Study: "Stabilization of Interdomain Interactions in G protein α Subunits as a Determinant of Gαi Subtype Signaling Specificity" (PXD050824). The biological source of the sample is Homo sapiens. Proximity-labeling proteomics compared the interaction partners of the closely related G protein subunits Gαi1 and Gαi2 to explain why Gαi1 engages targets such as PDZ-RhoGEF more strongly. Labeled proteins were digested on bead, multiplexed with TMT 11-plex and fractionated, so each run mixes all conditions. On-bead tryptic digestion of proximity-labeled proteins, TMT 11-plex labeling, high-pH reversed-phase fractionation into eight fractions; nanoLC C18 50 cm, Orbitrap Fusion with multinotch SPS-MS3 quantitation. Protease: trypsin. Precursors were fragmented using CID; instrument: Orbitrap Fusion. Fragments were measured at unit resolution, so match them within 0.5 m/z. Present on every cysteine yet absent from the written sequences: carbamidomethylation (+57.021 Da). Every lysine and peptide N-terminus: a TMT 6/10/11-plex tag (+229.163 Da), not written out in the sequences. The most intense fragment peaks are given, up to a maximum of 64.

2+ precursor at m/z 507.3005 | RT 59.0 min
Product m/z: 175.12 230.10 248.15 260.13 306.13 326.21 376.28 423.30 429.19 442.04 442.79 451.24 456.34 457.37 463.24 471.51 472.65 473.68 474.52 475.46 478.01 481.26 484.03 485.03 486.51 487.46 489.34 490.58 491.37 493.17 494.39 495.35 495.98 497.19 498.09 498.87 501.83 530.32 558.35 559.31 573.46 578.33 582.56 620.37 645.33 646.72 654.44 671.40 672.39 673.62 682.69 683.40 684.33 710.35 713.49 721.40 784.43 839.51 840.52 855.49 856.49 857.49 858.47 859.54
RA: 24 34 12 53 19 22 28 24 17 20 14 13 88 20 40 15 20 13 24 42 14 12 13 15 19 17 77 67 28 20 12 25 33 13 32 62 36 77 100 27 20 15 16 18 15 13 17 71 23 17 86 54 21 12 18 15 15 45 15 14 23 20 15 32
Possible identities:
1. AQELPAR: 0.85
PTMs: only the fixed ones
Elemental formula: C41[13C]4H77N12[15N]O13
Mass error: -0.4 ppm
Share of listed intensity explained: 31%
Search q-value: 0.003
Organism: Homo sapiens
Precursor neutral mass: 1012.586 Da
Order not fixed by the main ion series: P5-A6
Fragment ions: 175.12 y1; 456.34 y4; 713.49 y6; 429.19 b2; 558.35 b3; 671.40 b4; 839.51 b6; 326.21 y3-17; 530.32 a3; 498.09 precursor-18(2+); 457.37 y4 isotope; 559.31 b3 isotope; 672.39 b4 isotope; 840.52 b6 isotope